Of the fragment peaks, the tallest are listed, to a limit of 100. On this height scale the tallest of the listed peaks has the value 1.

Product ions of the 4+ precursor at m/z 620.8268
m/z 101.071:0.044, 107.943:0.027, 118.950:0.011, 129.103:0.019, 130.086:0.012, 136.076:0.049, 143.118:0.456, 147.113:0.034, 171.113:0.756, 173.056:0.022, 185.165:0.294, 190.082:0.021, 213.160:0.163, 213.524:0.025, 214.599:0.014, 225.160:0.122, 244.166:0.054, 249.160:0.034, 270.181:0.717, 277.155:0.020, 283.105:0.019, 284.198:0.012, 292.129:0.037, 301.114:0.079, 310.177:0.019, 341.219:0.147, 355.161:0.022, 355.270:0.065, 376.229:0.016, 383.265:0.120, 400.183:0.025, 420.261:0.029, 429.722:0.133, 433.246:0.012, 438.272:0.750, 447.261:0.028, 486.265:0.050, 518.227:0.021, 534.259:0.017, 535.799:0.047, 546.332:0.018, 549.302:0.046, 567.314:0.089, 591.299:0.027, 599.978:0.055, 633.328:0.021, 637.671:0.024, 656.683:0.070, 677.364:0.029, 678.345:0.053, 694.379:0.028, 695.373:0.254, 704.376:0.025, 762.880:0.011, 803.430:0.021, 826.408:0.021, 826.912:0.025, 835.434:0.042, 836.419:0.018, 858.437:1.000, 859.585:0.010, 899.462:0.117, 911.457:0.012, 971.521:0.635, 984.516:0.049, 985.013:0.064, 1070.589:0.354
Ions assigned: y1+ = 147.11, y15++ = 835.43, y17++ = 899.46, y17+++ = 599.98, y18+++ = 637.67, y19++ = 984.52, y19+++ = 656.68, y20+++ = 694.38, b2+ = 173.06, b3+ = 301.11, b4+ = 400.18, b18++ = 911.46, y1-H2O+ = 129.10, y1-NH3+ = 130.09, y15-NH3++ = 826.91, b3-H2O+ = 283.11, immonium Q = 101.07, y19++ isotope = 985.01
Possible sequences:
1) DGQVIGIGAGQQSRIHCTRLAGDK (good)
PTMs: none | Elemental formula: C102H174N36O34S | Matched intensity: 10% | Source protein: Bifunctional purine biosynthesis protein ATIC (Atic, Q9CWJ9) | Location: 438-461 | Organism: Mus musculus
Another precursor seems to contribute: AVVIYQEPPPK [z=2] - b2+ = 171.11, y2+ = 244.17, b3+ = 270.18, y3+ = 341.22, b4+ = 383.27, y4+ = 438.27, b5+ = 546.33, y5+ = 567.31, y6+ = 695.37, b7+ = 803.43, y7+ = 858.44, y8+ = 971.52, y9+ = 1070.59

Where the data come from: Taxonomy: Mus musculus. Experimental condition: strain: C57BL/10J; extract: SDS lysate, MED FASP LysC and trypsin digest. Digested with trypsin. Instrument = Q Exactive HF; fragmentation = HCD.